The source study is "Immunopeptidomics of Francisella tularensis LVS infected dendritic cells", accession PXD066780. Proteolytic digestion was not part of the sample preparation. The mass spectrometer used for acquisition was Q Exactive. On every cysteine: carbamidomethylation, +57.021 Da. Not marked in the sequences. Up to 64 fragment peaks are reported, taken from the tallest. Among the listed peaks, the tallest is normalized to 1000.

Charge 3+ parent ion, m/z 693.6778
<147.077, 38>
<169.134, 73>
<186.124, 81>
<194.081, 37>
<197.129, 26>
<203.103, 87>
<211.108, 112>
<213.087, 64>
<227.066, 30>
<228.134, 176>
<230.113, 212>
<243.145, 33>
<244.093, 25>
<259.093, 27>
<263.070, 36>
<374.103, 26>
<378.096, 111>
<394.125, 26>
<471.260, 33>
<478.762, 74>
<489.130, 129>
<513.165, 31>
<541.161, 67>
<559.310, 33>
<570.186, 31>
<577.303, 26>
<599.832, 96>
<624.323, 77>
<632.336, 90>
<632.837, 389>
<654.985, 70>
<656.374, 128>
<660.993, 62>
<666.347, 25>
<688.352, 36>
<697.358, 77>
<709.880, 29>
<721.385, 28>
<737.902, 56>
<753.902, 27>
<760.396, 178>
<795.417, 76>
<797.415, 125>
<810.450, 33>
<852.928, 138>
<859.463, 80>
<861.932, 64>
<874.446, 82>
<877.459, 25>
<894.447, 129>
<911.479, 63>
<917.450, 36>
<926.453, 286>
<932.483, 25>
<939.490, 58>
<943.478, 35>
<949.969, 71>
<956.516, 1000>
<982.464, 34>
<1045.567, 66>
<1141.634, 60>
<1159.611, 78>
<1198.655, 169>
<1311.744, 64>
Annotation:
147.077: y1 +Q
632.336: y5
760.396: y6 +Q
859.463: y7 +V
956.516: y8 +P
478.762: y8²⁺
1141.634: y10 +GK
1198.655: y11 +G
599.832: y11²⁺
1311.744: y12 +L
656.374: y12²⁺
737.902: y13²⁺ +Y
795.417: y14²⁺ +D
852.928: y15²⁺ +D
926.453: y16²⁺ +M[Oxidation]
228.134: b2 +VQ
939.490: y8-NH3
894.447: y16-CH4SO²⁺
917.450: y16-H2O²⁺
211.108: b2-NH3
169.134: internal PV-CO
186.124: internal GK
197.129: internal PV
243.145: internal GGK
263.070: internal M[Oxidation]D
378.096: internal M[Oxidation]DD
394.125: internal DDY
541.161: internal M[Oxidation]DDY
Match: VQM[Oxidation]DDYLGGKPVQSRELQ
Estimated probability: 99%
Other contenders: n/a
Elemental formula: C88H143N25O31S; Theoretical neutral mass: 2078.0103 Da; Error: +0.6 ppm; Cleavages seen: 12 of 17; Taxon: Mus musculus; Residues whose order the peaks leave open: V1-Q2, G9-K10, S14-L17